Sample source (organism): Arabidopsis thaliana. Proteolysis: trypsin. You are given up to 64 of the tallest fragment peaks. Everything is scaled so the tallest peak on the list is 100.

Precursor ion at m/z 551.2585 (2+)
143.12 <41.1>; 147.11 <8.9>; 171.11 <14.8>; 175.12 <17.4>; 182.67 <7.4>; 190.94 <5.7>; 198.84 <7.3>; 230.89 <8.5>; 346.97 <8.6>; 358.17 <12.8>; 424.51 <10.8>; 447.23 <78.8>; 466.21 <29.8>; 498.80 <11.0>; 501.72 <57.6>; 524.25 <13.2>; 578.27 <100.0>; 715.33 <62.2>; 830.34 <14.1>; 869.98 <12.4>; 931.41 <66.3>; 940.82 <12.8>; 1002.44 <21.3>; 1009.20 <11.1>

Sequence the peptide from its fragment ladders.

Neutral mass 1100.502 Da (precursor m/z 551.2585, 2+).

In the y series, reading runs from the C-terminus and begins at water plus a proton (19.018):
y1 175.12: +156.10 = R
y? 447.23: +272.11 = a gap (residues unknown)
y? 578.27: +131.04 = M
y? 715.33: +137.06 = H
y? 830.34: +115.01 = D
y? 1002.44: +172.10 = a gap consistent with A + T
What remains between the final y ion and the whole peptide (MH+)? 99.07 = V

b series read N-terminus first; origin at a proton (1.007):
b2 171.11: +170.10 = a gap consistent with A + V, or G + L/I
b? 524.25: +353.14 = a gap (residues unknown)

b 171.11 plus y 1002.44 differs from the neutral mass plus two protons by 71.03 = A
b 171.11 plus y 830.34 differs from the neutral mass plus two protons by 101.07 = T

These singly charged ions give only part of the sequence: VATDHM[272.11 Da]R.

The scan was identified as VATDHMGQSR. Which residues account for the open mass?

272.11: GQS, 272.112 by calculation
The peptide's calculated mass is 1100.503 Da.

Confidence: almost certain
Peak labels: 143.12 (a(2)), 171.11 (b(2)), 175.12 (y(1)), 358.17 (y(6)^2+), 447.23 (y(4)), 466.21 (y(8)^2+), 501.72 (y(9)^2+), 524.25 (b(5)), 578.27 (y(5)), 715.33 (y(6)), 830.34 (y(7)), 931.41 (y(8)), 1002.44 (y(9))